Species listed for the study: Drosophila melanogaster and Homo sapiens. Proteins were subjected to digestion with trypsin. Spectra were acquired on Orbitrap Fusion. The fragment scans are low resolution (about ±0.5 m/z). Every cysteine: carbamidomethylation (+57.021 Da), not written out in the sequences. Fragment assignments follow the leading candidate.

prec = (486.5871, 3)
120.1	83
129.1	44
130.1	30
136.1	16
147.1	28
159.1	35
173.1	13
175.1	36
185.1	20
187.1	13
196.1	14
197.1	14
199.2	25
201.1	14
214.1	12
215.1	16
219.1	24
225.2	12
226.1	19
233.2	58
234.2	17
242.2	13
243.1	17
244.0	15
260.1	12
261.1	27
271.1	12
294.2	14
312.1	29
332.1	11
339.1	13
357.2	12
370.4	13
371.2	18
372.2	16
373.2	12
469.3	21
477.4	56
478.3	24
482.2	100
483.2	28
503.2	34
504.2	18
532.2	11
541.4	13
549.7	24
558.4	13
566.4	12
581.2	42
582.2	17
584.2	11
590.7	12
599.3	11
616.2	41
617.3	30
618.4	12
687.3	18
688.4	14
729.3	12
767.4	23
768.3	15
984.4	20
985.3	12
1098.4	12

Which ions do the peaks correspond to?
y1 +R	175.1
y2 +H	312.1
y4 +GI	482.2
y5 +V	581.2
y6 +W	767.4
y8 +GC	984.4
y9 +N	1098.4
y9²⁺	549.7
y10²⁺ +V	599.3
b2 +IF	261.1
y2-H2O	294.2
b2-H2O	243.1
a2	233.2
a3	332.1
a5	503.2
imm. F	120.1
imm. W	159.1
y4 M+1	483.2
y5 M+1	582.2
y8 M+1	985.3

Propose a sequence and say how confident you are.
IFVNGCWVGIHR, 99%